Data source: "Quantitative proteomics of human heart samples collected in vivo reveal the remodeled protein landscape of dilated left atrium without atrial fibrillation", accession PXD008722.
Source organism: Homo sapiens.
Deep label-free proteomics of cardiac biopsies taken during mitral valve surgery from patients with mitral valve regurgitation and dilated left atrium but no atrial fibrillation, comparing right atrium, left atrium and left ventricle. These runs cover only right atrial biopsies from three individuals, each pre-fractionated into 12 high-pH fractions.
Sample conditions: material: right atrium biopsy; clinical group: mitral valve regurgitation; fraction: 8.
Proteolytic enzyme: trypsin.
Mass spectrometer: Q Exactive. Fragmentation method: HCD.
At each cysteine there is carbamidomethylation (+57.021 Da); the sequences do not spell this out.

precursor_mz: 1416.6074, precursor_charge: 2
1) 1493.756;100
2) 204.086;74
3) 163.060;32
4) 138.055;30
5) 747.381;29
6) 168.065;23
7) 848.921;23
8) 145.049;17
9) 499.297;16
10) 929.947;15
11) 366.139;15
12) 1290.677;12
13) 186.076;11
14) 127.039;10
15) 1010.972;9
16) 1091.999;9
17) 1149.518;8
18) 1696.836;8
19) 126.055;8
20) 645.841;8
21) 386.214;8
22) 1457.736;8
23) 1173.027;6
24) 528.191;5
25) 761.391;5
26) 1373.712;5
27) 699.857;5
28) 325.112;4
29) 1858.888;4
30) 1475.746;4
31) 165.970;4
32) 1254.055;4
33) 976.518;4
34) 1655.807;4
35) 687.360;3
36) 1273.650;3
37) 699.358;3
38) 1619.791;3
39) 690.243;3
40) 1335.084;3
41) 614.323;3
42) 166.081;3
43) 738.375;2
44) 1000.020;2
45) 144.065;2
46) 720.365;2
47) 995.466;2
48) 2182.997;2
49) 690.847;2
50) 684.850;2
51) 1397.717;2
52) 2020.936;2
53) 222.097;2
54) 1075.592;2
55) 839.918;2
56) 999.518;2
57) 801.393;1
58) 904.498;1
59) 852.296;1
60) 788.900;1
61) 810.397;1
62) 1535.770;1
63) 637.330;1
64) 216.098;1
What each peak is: 386.214 is y3 +PNR | 499.297 is y4 +L | 614.323 is y5 +D | 761.391 is y6 +F | 976.518 is y8 +SK | 1075.592 is y9 +V | 216.098 is b2 +TN | 138.055 is oxonium HexNAc fragment | 144.065 is oxonium HexNAc fragment | 168.065 is oxonium HexNAc-2H2O | 186.076 is oxonium HexNAc-H2O | 204.086 is oxonium HexNAc | 366.139 is oxonium HexHexNAc | 528.191 is oxonium Hex2HexNAc | 645.841 is Y0²⁺ | 747.381 is Y1²⁺ | 848.921 is Y2²⁺ | 929.947 is Y3²⁺ | 1010.972 is Y4²⁺ | 1091.999 is Y5²⁺ | 1290.677 is Y0 | 1493.756 is Y1 | 1696.836 is Y2 | 1858.888 is Y3 | 2020.936 is Y4 | 2182.997 is Y5
ID: TN(+1540.53)VSKFDLPNR with an M+1 precursor
Certainty: 90%
Other possibilities: none in contention
Formula: C114H187N19O63 | Monoisotopic mass: 2830.2013 Da | Cleavages seen: 6 of 10 | Protein: Sarcalumenin (SRL, Q86TD4) | Observed mass: 2831.200 Da (M+1 peak)